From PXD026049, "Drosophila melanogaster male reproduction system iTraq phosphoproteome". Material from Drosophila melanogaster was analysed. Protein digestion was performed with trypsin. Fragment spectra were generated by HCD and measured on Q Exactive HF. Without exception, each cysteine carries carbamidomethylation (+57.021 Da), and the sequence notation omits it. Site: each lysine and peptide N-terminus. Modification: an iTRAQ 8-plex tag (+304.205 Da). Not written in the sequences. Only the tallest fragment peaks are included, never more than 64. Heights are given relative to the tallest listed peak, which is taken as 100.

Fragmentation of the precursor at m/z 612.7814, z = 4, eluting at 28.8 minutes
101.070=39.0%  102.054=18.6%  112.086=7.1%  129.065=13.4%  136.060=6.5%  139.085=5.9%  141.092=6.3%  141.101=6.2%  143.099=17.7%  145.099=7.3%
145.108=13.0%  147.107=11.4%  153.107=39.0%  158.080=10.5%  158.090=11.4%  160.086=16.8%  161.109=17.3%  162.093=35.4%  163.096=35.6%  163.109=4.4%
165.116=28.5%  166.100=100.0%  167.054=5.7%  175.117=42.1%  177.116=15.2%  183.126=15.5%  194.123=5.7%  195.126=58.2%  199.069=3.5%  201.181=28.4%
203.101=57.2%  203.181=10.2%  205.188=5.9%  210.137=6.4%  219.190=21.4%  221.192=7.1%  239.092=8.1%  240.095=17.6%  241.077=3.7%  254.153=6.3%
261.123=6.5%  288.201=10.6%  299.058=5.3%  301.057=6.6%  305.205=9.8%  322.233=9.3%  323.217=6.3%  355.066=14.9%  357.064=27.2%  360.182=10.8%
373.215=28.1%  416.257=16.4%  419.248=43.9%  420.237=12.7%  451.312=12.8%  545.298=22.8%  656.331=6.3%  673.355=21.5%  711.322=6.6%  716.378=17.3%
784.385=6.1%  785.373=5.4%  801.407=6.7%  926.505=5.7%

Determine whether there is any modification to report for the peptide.
Yes. To be listed: phosphorylation on S3.

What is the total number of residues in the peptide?
16 residues.

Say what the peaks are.
101.070 imm(Q), 102.054 imm(E), 112.086 imm(R-NH3), 158.090 y(1)-NH3, 175.117 y(1), 288.201 y(2), 416.257 y(3), 419.248 b(1), 545.298 y(4), 656.331 y(5)-NH3, 673.355 y(5), 711.322 b(9)-H3PO4++, 784.385 y(6)-NH3, 801.407 y(6)

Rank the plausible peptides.
NFS[Phospho]EEDREQQQQEQLR (99%)